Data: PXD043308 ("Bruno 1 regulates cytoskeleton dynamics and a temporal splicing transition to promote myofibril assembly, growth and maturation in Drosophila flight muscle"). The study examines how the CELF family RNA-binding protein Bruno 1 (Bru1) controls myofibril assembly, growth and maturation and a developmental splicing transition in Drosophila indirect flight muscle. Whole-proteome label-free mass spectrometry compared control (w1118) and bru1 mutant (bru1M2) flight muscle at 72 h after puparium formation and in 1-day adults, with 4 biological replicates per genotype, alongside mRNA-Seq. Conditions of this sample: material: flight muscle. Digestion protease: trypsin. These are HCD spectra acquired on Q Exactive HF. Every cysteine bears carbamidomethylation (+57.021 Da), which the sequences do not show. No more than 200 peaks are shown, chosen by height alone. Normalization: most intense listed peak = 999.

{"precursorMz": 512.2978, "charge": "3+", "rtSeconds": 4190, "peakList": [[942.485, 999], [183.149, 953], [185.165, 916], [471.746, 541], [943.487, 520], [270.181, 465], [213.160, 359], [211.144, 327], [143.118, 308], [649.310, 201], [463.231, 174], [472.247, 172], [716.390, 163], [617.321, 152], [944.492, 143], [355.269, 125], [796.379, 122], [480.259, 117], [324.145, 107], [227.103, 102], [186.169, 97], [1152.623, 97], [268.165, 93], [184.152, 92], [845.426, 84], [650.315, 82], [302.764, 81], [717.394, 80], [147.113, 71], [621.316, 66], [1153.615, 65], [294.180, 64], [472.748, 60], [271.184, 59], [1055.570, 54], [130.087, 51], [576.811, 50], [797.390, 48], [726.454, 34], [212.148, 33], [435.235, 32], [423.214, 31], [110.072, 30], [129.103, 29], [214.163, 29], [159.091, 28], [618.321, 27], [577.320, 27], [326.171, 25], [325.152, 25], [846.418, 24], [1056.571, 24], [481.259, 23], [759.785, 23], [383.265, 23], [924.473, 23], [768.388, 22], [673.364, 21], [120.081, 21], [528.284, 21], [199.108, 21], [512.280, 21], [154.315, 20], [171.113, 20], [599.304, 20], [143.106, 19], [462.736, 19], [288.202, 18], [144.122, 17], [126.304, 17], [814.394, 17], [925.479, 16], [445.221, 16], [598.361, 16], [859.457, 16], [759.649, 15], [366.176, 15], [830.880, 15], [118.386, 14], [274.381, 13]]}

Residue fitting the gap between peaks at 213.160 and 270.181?
Between the peaks lies a gap of 57.021, matching glycine (G), for which the residue mass is 57.021.

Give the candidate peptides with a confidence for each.
* LVGIPLPEVHWFK: 99%

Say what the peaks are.
y7	942.485
IP-CO internal	183.149
a2	185.165
y7++	471.746
y7 isotope	943.487
b3	270.181
b2	213.160
IP internal	211.144
GI-CO internal	143.118
PEVHW internal	649.310
y3-NH3	463.231
y7++ isotope	472.247
y5	716.390
y4	617.321
y7 2nd isotope	944.492
a4	355.269
PEVHWF internal	796.379
y3	480.259
HW internal	324.145
PE internal	227.103
a2 isotope	186.169
y9	1152.623
GIP internal	268.165
IP-CO internal isotope	184.152
y6	845.426
PEVHW internal isotope	650.315
y5 isotope	717.394
y1	147.113
y2	294.180
y7++ 2nd isotope	472.748
b3 isotope	271.184
y8	1055.570
y1-NH3	130.087
y9++	576.811
PEVHWF internal isotope	797.390
IP internal isotope	212.148
y6++	423.214
H immonium	110.072
y1-H2O	129.103
b2 isotope	214.163
W immonium	159.091
y4 isotope	618.321
PEV internal	326.171
HW internal isotope	325.152
y8 isotope	1056.571
y3 isotope	481.259
b4	383.265
y7-H2O	924.473
PLPEVH internal	673.364
F immonium	120.081
y8++	528.284
PE-CO internal	199.108
GI internal	171.113
y7-H2O++	462.736
GI-CO internal isotope	144.122
y7-H2O isotope	925.479
EVH internal	366.176

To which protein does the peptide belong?
Protein Obscurin (Obsc, A8DYP0), residues 3090 to 3102.

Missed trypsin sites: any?
No site was missed.